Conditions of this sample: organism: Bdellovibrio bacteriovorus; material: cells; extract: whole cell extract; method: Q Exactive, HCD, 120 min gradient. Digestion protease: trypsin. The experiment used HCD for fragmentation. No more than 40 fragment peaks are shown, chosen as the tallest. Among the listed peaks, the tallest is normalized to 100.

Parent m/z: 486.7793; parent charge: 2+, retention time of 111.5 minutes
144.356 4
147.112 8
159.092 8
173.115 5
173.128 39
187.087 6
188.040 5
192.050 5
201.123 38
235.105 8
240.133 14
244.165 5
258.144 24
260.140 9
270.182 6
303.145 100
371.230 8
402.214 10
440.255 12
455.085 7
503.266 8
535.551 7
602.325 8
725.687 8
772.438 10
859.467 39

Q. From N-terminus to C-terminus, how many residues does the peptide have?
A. Residue count: 9.

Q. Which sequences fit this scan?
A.
- ISGLVTVHF, probability 0.99

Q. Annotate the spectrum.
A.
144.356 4 unassigned
147.112 8 unassigned
159.092 8 unassigned
173.115 5 unassigned
173.128 39 a2
187.087 6 unassigned
188.040 5 unassigned
192.050 5 unassigned
201.123 38 b2
235.105 8 unassigned
240.133 14 b3-H2O
244.165 5 unassigned
258.144 24 b3
260.140 9 unassigned
270.182 6 int GLV
303.145 100 y2
371.230 8 b4
402.214 10 y3
440.255 12 unassigned
455.085 7 unassigned
503.266 8 y4
535.551 7 unassigned
602.325 8 y5
725.687 8 unassigned
772.438 10 y7
859.467 39 y8

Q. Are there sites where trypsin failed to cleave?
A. No site was missed.

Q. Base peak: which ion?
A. At m/z 303.145: y2, corresponding to the last 2 residues (HF), charge 1+.